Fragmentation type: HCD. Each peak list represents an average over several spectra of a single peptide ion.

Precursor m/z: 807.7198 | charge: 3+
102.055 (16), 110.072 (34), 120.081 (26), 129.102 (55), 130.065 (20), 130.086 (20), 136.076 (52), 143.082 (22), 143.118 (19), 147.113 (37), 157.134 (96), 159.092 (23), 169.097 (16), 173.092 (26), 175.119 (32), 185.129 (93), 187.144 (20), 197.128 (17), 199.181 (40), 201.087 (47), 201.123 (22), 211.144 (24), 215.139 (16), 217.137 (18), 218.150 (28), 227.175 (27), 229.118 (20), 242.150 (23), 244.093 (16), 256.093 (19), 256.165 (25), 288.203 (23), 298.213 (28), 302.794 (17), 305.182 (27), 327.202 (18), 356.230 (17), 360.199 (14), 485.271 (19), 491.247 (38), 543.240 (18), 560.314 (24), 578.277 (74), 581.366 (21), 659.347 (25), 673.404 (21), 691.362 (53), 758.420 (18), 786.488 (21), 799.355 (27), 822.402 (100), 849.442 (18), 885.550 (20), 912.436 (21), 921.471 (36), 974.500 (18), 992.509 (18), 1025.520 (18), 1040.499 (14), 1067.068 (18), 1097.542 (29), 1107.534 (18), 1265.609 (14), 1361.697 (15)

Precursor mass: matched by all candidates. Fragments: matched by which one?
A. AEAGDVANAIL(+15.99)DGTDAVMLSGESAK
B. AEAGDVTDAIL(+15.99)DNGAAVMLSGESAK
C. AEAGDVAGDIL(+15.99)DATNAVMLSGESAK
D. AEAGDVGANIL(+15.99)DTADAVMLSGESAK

Select A (AEAGDVANAIL(+15.99)DGTDAVMLSGESAK).

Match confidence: 99%
Fragment assignments: 102.06 [immonium E], 129.10 [y1-H2O], 130.09 [y1-NH3], 147.11 [y1], 173.09 [a2], 201.09 [b2], 201.12 [y2-NH3], 218.15 [y2], 244.09 [int AGD], 305.18 [y3], 491.25 [y5], 543.24 [b6], 578.28 [y6], 691.36 [y7], 799.36 [b9], 822.40 [y8], 912.44 [b10], 921.47 [y9], 974.50 [y10-H2O], 992.51 [y10], 1107.53 [y11], 1265.61 [y13]